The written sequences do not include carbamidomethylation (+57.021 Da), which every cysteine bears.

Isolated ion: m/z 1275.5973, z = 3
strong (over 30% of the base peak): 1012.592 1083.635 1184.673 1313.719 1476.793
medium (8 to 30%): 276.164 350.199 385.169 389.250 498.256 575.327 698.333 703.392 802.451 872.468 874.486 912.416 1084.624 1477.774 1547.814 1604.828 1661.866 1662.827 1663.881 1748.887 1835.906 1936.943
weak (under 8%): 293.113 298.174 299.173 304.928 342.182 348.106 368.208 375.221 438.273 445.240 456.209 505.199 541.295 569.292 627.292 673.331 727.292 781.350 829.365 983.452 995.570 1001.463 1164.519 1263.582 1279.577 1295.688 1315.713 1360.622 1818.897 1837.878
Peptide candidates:
1. APSAEIEMTAYVMM(ox)SM(ox)LTSSGGAYETAPIVQWLTR	very weak, 35%
2. APSAEIEMTAYVM(ox)M(ox)SMLTSSGGAYETAPIVQWLTR	very weak, 30%
3. APSAEIEMTAYVM(ox)MSM(ox)LTSSGGAYETAPIVQWLTR	very weak, 30%
Same sequence; the site is what is uncertain.
From protein: Uncharacterized protein (DPMN_108189, A0A9D4QKP6) | Residues: 569-603 | Species: Dreissena polymorpha | Observed mass: 3823.770 Da
Peaks accounted for (first sequence): 276.164 -> y2, 293.113 -> internal-YE, 385.169 -> internal-PSAE, 389.250 -> y3, 438.273 -> internal-PIVQ, 456.209 -> b5, 498.256 -> internal-PSAEI, 541.295 -> a6, 569.292 -> b6, 575.327 -> y4, 627.292 -> internal-PSAEIE, 698.333 -> b7, 703.392 -> y5, 802.451 -> y6, 829.365 -> b8, 912.416 -> b9-H2O, 983.452 -> b10-H2O, 995.570 -> y8-NH3, 1001.463 -> b10, 1012.592 -> y8, 1083.635 -> y9, 1164.519 -> b11, 1184.673 -> y10, 1263.582 -> b12, 1295.688 -> y11-H2O, 1313.719 -> y11, 1476.793 -> y12, 1547.814 -> y13, 1604.828 -> y14, 1661.866 -> y15, 1748.887 -> y16, 1818.897 -> y17-NH3, 1835.906 -> y17, 1936.943 -> y18

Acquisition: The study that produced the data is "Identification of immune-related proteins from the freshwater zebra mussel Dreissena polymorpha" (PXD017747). Sample source (organism): Dreissena polymorpha. Protein digestion was performed with trypsin. The instrument used was Q Exactive HF.